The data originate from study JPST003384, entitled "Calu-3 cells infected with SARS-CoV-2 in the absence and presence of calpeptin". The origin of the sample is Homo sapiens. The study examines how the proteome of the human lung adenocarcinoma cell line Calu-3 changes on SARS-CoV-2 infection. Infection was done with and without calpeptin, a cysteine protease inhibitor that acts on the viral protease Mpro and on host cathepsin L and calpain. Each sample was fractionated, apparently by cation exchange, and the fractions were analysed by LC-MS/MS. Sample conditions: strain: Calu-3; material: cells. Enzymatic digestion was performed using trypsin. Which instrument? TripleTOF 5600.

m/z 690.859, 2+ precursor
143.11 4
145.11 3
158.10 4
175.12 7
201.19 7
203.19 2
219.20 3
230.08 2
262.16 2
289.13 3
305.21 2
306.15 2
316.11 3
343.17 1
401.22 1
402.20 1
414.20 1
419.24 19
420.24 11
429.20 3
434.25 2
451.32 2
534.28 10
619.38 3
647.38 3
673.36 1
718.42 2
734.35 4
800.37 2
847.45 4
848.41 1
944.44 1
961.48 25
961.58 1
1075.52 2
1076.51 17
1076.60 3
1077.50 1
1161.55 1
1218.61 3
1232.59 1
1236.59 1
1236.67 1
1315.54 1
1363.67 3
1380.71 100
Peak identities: 1380.71 (prec), 961.48 (y8), 419.24 (y3), 420.24 (b1), 534.28 (b2), 847.45 (b5), 734.35 (y6), 158.10 (y1-17), 289.13 (y2-17), 429.20 (internal LAED), 647.38 (b3), 619.38 (a3), 718.42 (b4), 944.44 (y8-17)
Leading candidate: [iTRAQ8plex]-DNLAEDIMR
P(correct): 99%
Close rivals: nothing close
Intensity explained: 68%
Backbone bonds with an ion: 6 of 8
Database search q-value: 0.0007
Protein match: Vimentin (VIM, P08670)
Species: Homo sapiens
Neutral mass: 1379.703 Da